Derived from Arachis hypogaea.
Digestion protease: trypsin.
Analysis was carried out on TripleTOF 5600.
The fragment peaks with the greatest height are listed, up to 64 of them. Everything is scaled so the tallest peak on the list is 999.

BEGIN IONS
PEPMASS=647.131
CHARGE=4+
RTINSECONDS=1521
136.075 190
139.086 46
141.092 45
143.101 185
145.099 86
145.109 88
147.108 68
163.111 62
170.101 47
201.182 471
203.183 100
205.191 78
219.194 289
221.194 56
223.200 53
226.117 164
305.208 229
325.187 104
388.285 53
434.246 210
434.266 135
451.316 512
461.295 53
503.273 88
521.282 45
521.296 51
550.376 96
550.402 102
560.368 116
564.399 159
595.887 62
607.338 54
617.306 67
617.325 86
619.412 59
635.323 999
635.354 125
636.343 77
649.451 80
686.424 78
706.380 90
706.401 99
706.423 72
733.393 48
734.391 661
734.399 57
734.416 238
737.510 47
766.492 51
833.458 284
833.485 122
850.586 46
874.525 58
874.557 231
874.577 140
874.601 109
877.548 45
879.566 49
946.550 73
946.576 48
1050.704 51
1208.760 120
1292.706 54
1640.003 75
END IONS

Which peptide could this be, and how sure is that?
1. [iTRAQ8plex]-K[iTRAQ8plex]LTVSAYYTSGEIIK[iTRAQ8plex] 0.99

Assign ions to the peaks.
451.316 y1, 305.208 intact tag, 136.075 imm(Y), 564.399 y2, 1208.760 b6, 560.368 b5-H2O++, 686.424 b7++, 595.887 b6-H2O++, 1050.704 b4, 737.510 b1, 850.586 b2

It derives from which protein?
Legume lectin domain-containing protein (Ahy_B09g098661, A0A444XRU7), residues 212 to 226.